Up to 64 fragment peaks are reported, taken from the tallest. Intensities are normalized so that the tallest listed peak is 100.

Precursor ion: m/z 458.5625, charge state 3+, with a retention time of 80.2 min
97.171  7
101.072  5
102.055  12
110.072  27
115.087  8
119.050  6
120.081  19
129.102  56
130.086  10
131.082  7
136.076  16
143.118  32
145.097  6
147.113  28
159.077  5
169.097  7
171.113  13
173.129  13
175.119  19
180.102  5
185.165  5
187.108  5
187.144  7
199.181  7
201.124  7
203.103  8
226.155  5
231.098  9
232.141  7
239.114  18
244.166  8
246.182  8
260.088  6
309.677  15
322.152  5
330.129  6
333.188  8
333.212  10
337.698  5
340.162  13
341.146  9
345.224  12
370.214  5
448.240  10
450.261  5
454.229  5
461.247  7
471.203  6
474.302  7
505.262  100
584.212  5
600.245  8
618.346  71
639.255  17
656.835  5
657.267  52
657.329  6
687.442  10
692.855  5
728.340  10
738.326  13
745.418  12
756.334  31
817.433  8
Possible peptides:
1. THTMEGVIGDSVK 99%
Mods: none | Elemental formula: C57H96N16O21S | Monoisotopic mass: 1372.6657 Da | Mass error: +0.0 ppm | Intensity explained: 66% | Bond coverage: 11 of 12 | Order taken from the database: T1-H2
What each peak is:
102.06 → imm(E)
110.07 → imm(H)
129.10 → y1-H2O
130.09 → y1-NH3
143.12 → internal IG-CO
147.11 → y1
169.10 → internal SV-H2O
171.11 → internal IG
187.11 → internal SV
239.11 → b2
246.18 → y2
260.09 → internal GDS
309.68 → y6 2+
322.15 → b3-H2O
333.21 → y3
340.16 → b3
448.24 → y4
471.20 → b4
505.26 → y5
600.25 → b5
618.35 → y6
639.26 → b6-H2O
657.27 → b6
728.34 → a7
738.33 → b7-H2O
756.33 → b7

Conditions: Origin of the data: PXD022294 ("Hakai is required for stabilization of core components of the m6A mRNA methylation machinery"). Species: Drosophila melanogaster. The sample: strain: S2R+; material: cells; genotype: control knockdown (lacZ dsRNA). Proteolysis was carried out with trypsin. Run on Q Exactive Plus, fragmented with HCD.